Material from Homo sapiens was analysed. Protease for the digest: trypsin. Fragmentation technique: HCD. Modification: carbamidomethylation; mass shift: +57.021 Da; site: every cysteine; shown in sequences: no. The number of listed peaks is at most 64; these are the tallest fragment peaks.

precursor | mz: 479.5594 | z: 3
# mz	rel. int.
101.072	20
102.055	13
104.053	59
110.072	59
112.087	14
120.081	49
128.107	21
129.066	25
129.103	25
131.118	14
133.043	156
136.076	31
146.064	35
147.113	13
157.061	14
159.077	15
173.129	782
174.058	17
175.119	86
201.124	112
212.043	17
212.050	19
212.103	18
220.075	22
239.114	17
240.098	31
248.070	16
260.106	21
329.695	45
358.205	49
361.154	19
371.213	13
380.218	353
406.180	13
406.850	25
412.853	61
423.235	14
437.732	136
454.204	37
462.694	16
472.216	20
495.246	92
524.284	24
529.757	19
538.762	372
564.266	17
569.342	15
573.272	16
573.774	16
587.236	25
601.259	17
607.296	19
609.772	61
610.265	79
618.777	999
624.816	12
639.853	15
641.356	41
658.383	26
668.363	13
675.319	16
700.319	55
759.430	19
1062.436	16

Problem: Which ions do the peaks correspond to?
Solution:
ion	m/z
y1	175.119
y5	658.383
y5(2+)	329.695
y6	759.430
y6(2+)	380.218
y7(2+)	437.732
y8(2+)	495.246
y9(2+)	538.762
y10(2+)	618.777
y10(3+)	412.853
y11(2+)	675.319
b2	201.124
b3	361.154
y5-NH3	641.356
y6-H2O(2+)	371.213
y9-H2O(2+)	529.757
y10-H2O(2+)	609.772
y10-NH3(2+)	610.265
a2	173.129
int. CS-CO	220.075
int. CS	248.070
immonium M	104.053
immonium R-NH3	112.087
immonium C(cam)	133.043

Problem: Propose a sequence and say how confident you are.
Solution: {"SLCSDDTPMVRR": 0.99}